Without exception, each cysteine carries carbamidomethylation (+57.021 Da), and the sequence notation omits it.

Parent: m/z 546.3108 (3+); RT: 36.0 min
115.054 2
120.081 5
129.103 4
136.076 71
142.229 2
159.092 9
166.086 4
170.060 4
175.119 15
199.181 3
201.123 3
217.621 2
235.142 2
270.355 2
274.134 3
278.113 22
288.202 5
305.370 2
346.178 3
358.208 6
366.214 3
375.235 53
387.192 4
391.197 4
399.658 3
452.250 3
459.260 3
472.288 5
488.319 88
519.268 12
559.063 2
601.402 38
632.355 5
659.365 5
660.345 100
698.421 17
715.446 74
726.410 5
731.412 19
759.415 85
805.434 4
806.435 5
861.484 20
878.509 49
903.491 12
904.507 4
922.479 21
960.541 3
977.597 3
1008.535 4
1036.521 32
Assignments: 120.081 Imm-F, 136.076 Imm-Y, 175.119 y1, 201.123 LS internal, 274.134 b4²⁺, 278.113 YN internal, 288.202 y2, 358.208 y3-NH3, 375.235 y3, 391.197 YNL internal, 488.319 y4, 601.402 y5, 632.355 a5, 660.345 b5, 698.421 y6-NH3, 715.446 y6, 759.415 b6, 861.484 y7-NH3, 878.509 y7, 922.479 b7, 1036.521 b8
Sequence: NRFEIVYNLLSLR - high, 99%
Mods: none
Theoretical neutral mass: 1635.9097 Da
Mass error: +0.5 ppm
Explained intensity: 84%
Protein: NADH dehydrogenase [ubiquinone] iron-sulfur protein 3, mitochondrial (NDUFS3, O75489)
Position in protein: 124-136
Order taken from the database: N1-E4

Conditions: The analysed material came from Homo sapiens. Deep proteome profiling of two hepatocellular carcinoma cell lines, Hep3B and MHCC97H, for the Chinese Human Proteome Project covering chromosomes 1, 8 and 20. Each cell line lysate was digested and separated into 24 fractions, and each was analysed in two technical replicates. Experimental condition: run type: fraction series; strain: Hep3B; material: cells; health: hepatocellular carcinoma; method: Q Exactive, data-dependent LC-MS/MS; fraction: fraction 23. Fragmentation type: HCD.